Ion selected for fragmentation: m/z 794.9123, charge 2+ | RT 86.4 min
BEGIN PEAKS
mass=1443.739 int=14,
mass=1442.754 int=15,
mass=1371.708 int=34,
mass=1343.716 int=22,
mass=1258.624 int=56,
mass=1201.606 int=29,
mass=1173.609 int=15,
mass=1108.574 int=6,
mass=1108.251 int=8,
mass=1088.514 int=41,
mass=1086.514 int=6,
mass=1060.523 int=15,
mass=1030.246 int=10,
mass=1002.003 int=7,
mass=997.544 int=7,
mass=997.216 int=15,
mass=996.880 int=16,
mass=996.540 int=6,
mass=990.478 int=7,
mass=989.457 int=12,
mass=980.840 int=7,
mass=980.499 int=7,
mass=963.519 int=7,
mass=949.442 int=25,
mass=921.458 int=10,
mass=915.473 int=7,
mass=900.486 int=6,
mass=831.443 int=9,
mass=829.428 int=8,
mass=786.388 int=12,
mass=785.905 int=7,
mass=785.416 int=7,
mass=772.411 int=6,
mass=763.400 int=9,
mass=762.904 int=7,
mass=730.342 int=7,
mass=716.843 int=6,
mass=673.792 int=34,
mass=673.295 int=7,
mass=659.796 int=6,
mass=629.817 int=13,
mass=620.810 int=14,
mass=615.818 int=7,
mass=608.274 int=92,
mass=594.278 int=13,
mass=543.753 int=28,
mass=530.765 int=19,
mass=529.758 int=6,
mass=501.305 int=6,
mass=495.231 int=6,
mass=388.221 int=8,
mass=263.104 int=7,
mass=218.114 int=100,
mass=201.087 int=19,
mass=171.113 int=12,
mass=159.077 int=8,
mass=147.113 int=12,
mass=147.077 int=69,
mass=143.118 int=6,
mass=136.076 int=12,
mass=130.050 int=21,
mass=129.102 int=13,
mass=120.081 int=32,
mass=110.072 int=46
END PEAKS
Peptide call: TGN(+0.98)AGSRLACGVIGIAQ - very likely, 90%
Mods: deamidation on N3
Molecular formula: C65H113N21O23S
Theoretical neutral mass: 1587.8039 Da
Error: +3.9 ppm
Matched intensity: 49%
Taxon: Mus musculus
Order not fixed by the main ion series: T1-G2, N3-L8, C10-G11
Peaks accounted for: y2 at 218.114, y1 at 147.077, b14 at 1258.624, b12 at 1088.514, b15 at 1371.708, b13 at 1201.606, a15 at 1343.716, y1-NH3 at 130.050, y2-NH3 at 201.087, a12 at 1060.523, b16 at 1442.754, a13 at 1173.609, b14-H2O 2+ at 620.810, b14 2+ at 629.817, b11 at 989.457, IG internal at 171.113, y9 at 831.443, y4 at 388.221, b9 at 829.428, b2 at 159.077, p-H2O 2+ at 785.905, IG-CO internal at 143.118, y5 at 501.305, b11 2+ at 495.231

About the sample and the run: The sample derives from Mus musculus. Cleaved with trypsin. Peptides were fragmented with HCD and the spectra were recorded on Q Exactive HF.